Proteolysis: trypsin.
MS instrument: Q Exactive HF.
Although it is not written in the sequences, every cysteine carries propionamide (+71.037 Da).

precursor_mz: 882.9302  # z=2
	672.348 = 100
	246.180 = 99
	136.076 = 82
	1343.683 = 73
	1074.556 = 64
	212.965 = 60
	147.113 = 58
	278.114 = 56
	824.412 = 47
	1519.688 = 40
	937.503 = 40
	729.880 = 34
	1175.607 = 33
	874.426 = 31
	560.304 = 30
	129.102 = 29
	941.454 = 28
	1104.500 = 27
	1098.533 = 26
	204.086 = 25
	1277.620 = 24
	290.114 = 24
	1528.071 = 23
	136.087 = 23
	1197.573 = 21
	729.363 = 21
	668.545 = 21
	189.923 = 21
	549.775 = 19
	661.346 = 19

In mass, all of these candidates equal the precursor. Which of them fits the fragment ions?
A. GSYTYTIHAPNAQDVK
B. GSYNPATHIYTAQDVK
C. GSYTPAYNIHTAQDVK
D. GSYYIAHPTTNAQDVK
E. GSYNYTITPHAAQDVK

B, namely GSYNPATHIYTAQDVK. b and y ion matches: 5 for A, 14 for B, 7 for C, 5 for D and 7 for E.

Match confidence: very strong
Fragment ions: 129.102 (y1-H2O+), 136.076 (Y immonium), 147.113 (y1+), 246.180 (y2+), 278.114 (internal YN), 290.114 (b3-H2O+), 560.304 (y5+), 661.346 (y6+), 672.348 (y12++), 729.363 (y13++), 824.412 (y7+), 874.426 (precursor-NH3++), 937.503 (y8+), 941.454 (b9+), 1074.556 (y9+), 1104.500 (b10+), 1175.607 (y10+), 1343.683 (y12+), 1519.688 (b14+)